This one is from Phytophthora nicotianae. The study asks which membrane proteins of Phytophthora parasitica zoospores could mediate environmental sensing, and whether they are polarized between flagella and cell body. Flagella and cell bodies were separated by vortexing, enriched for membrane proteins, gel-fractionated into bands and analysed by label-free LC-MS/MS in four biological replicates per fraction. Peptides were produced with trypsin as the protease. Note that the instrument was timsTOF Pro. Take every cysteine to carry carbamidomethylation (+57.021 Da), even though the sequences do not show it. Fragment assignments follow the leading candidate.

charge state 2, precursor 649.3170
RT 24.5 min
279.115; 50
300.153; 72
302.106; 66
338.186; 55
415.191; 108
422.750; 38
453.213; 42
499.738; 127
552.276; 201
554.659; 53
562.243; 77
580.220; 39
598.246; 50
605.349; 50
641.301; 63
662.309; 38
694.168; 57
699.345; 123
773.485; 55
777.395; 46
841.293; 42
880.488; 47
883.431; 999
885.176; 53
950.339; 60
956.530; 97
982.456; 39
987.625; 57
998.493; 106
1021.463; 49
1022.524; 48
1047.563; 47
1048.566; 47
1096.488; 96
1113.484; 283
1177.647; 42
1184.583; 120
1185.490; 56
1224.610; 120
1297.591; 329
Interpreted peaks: y2 +YR (338.186); y3 +D (453.213); y4 +V (552.276); y5 +F (699.345); y7 +PS (883.431); y8²⁺ +D (499.738); y9 +D (1113.484); b3 +IAD (300.153)
Match: IADDPSFVDYR
Chance of being right: 90%
Mods: none; Formula: C58H84N14O20; Calculated mass: 1296.5986 Da; Mass error: +16.0 ppm; Matched intensity: 46%; Bonds covered: 7 of 10; Measured neutral mass: 1296.619 Da; Residues whose order the peaks leave open: I1-A2, P5-S6, Y10-R11